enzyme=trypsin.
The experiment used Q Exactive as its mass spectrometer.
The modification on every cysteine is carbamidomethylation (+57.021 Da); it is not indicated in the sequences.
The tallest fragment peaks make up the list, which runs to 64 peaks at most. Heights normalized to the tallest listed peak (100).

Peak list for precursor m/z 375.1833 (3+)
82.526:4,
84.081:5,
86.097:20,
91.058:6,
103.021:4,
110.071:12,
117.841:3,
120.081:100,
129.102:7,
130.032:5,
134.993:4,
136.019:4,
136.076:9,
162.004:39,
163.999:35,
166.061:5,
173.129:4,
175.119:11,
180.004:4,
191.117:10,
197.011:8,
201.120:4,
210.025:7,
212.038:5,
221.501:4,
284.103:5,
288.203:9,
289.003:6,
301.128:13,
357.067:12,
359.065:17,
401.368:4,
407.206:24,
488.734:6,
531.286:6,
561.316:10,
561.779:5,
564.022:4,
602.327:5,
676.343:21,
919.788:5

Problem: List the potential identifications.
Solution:
1. FYHDCLIR (99%)

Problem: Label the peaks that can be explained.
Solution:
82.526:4 unassigned,
84.081:5 unassigned,
86.097:20 L/I immonium,
91.058:6 unassigned,
103.021:4 unassigned,
110.071:12 H immonium,
117.841:3 unassigned,
120.081:100 F immonium,
129.102:7 unassigned,
130.032:5 unassigned,
134.993:4 unassigned,
136.019:4 unassigned,
136.076:9 Y immonium,
162.004:39 unassigned,
163.999:35 unassigned,
166.061:5 unassigned,
173.129:4 unassigned,
175.119:11 y1,
180.004:4 unassigned,
191.117:10 unassigned,
197.011:8 unassigned,
201.120:4 unassigned,
210.025:7 unassigned,
212.038:5 unassigned,
221.501:4 unassigned,
284.103:5 unassigned,
288.203:9 y2,
289.003:6 unassigned,
301.128:13 internal YH,
357.067:12 unassigned,
359.065:17 unassigned,
401.368:4 unassigned,
407.206:24 y6++,
488.734:6 y7++,
531.286:6 unassigned,
561.316:10 y4,
561.779:5 unassigned,
564.022:4 unassigned,
602.327:5 unassigned,
676.343:21 y5,
919.788:5 unassigned

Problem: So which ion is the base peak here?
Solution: m/z 120.081: F immonium, the immonium ion of phenylalanine.

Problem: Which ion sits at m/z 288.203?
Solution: Ion: y2. m/z: 288.203. Corresponds to the last 2 residues (IR), charge 1+.

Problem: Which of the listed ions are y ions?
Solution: y1, y2, y4, y5, y6 and y7.